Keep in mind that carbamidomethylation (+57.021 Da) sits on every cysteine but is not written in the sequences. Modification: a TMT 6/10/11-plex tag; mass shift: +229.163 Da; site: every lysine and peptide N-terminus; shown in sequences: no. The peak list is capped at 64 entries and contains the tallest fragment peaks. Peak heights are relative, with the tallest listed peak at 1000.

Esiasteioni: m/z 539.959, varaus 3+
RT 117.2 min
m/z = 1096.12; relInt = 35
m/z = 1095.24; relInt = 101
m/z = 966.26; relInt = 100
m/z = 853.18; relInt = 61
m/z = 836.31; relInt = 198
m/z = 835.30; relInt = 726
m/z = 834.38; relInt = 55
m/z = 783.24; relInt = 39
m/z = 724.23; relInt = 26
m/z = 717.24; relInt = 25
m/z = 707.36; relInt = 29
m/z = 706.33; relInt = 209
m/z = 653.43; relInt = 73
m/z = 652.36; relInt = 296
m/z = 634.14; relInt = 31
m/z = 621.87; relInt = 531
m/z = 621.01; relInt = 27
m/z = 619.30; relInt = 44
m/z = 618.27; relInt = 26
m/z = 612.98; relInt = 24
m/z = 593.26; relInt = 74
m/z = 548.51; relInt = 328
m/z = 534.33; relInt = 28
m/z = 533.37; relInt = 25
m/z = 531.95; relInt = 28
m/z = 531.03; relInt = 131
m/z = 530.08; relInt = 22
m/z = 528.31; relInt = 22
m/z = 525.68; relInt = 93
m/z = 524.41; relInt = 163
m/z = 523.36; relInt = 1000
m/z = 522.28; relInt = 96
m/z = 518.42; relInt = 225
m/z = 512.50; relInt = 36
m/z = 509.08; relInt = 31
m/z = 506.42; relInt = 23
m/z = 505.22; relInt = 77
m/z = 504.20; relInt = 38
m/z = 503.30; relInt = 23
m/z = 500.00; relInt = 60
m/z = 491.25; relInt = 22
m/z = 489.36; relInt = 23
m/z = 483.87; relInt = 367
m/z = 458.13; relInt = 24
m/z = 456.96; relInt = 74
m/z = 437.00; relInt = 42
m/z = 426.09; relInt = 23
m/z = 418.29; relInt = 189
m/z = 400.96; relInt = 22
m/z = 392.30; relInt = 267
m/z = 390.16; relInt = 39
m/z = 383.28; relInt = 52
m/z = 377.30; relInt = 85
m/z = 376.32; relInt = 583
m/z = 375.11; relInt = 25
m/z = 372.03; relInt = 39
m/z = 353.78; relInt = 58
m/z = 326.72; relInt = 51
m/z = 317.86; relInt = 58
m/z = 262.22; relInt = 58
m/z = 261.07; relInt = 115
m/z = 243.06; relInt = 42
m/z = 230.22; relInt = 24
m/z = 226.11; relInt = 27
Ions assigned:
- 376.32: y1+
- 523.36: y2+
- 652.36: y3+
- 783.24: y4+
- 392.30: y4++
- 593.26: b3+
- 706.33: b4+
- 353.78: b4++
- 835.30: b5+
- 418.29: b5++
- 966.26: b6+
- 483.87: b6++
- 1095.24: b7+
- 548.51: b7++
- 621.87: b8++
- 377.30: y1+ isotope
- 524.41: y2+ isotope
- 653.43: y3+ isotope
- 707.36: b4+ isotope
- 836.31: b5+ isotope
- 1096.12: b7+ isotope
Putative peptide: EAYLEMEFK
Conf.: 0.99
Alternatives: none close
PTMs: only the fixed ones; Calculated monoisotopic mass: 1616.8526 Da; Share of listed intensity explained: 73%; Bond coverage: 6 of 8; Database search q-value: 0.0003; Protein match: Zinc finger protein 638 (ZNF638, Q14966); Taxon: Homo sapiens; Observed mass: 1616.855 Da; Residues the ladder does not order: E1-Y3

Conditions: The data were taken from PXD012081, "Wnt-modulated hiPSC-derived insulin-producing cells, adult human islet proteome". The sample material stems from Homo sapiens. Proteins were cut into peptides with trypsin. The instrument was Orbitrap Fusion, and the fragmentation method was CID. Fragment tolerance: 0.5 m/z.